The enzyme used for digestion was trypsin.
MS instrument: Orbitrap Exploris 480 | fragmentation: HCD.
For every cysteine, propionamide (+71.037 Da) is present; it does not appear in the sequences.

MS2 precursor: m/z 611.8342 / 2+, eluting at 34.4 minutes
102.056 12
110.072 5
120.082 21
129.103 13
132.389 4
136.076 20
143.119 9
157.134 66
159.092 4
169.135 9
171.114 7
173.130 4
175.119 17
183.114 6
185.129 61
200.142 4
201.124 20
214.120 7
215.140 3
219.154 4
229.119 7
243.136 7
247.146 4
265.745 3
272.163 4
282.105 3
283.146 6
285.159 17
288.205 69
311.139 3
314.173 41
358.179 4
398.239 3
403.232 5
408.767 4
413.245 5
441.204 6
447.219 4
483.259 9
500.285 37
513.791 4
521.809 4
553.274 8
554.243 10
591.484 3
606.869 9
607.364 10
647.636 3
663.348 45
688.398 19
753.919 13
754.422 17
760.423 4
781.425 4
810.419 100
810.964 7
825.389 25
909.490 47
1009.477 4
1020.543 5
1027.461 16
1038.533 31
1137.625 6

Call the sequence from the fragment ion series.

Precursor m/z 611.8342, charge 2+, neutral mass 1221.654 Da.

y ions: C-terminus first, starting mass water plus a proton (19.018):
y1 175.119: +156.101 = R
y2 288.205: +113.086 = L/I
y3 403.232: +115.027 = D
y4 500.285: +97.053 = P
y5 663.348: +163.063 = Y
y6 810.419: +147.071 = F
y7 909.490: +99.071 = V
y8 1038.533: +129.043 = E
What is left from the last y ion to MH+: 184.13 = a mass that would fit A + L/I

Starting from a proton (1.007), the b series reads from the N-terminus:
b2 185.129: +184.122 = a mass that would fit A + L/I
b3 314.173: +129.044 = E
b4 413.245: +99.072 = V

Together the steps give [gap 184.122]EVFYPDLR, with each open stretch written as its mass. L is written for L/I.

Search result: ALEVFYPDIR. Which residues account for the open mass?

AL accounts for the 184.122 gap (calc. 184.121).
Whole peptide: calculated 1221.639 Da, measured 1221.654.

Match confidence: 90%
Marked peaks: [(102.056, "E immonium"), (120.082, "F immonium"), (136.076, "Y immonium"), (157.134, "a2"), (175.119, "y1"), (185.129, "b2"), (201.124, "int EV-CO"), (215.140, "int LE-CO"), (229.119, "int EV"), (243.136, "int LE"), (247.146, "int VF"), (283.146, "int FY-CO"), (288.205, "y2"), (311.139, "int FY"), (314.173, "b3"), (403.232, "y3"), (413.245, "b4"), (483.259, "y4-NH3"), (500.285, "y4"), (663.348, "y5"), (810.419, "y6"), (909.490, "y7"), (1038.533, "y8")]